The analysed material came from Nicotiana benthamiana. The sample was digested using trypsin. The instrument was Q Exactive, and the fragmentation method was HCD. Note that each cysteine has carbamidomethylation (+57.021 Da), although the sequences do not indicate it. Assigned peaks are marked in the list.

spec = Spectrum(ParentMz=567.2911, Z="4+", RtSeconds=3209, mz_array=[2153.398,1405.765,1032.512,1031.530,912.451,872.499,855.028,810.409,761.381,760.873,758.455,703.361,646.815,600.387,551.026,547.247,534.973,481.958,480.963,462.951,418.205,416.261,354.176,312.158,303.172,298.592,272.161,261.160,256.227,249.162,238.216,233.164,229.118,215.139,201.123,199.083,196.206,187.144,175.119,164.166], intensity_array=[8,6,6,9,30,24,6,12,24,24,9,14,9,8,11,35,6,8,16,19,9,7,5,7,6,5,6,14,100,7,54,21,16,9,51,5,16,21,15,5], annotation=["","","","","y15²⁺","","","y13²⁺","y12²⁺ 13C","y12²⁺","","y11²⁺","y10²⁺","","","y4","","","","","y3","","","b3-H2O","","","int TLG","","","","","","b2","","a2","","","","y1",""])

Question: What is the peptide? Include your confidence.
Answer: DITLGFVDLLRDDFVEQDR
Confidence in the match: 0.99

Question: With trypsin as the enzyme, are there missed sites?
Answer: 1 missed, following R11.